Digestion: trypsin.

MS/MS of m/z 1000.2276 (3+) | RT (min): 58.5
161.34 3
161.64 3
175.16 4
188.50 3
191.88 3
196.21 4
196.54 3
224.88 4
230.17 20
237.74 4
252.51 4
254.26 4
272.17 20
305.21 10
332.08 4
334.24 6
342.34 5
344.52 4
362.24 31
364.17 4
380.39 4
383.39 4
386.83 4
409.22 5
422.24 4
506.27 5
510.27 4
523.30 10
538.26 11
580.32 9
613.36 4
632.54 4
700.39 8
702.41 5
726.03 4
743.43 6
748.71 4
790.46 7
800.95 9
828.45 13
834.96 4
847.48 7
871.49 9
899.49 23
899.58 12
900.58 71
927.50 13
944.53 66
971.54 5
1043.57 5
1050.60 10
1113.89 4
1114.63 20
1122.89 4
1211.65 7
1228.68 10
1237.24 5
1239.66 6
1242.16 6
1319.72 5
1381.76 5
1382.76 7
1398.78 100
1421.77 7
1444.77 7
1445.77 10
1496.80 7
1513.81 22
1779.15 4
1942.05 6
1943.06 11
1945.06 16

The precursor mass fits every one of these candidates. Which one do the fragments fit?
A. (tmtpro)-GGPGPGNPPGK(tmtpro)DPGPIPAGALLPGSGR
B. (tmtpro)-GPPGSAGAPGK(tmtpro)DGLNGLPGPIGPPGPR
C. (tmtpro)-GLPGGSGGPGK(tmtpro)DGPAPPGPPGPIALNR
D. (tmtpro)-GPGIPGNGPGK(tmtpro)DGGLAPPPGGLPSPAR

B; (tmtpro)-GPPGSAGAPGK(tmtpro)DGLNGLPGPIGPPGPR. Matched b and y fragment ions: 2 for A, 20 for B, 1 for C and 3 for D.

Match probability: 99%
Peak identities: 1398.78 y15, 944.53 y10, 362.24 b1, 899.49 b8, 1513.81 y16, 272.17 y2, 1114.63 y12, 927.50 y10-17, 828.45 b7, 1943.06 b16 M+1, 1050.60 y19^2, 1228.68 y13, 305.21 intact tag, 523.30 y5, 871.49 a8, 580.32 y6, 800.95 b12^2, 700.39 b5, 1382.76 y15-17 M+1, 790.46 y8, 1211.65 y13-17, 847.48 y9, 1942.05 b16, 334.24 a1, 743.43 b11^2, 1381.76 y15-17, 409.22 y4-17, 702.41 internal PGK(tmtpro)D, 971.54 b16^2, 506.27 y5-17, 422.24 internal PGPIG, 613.36 b4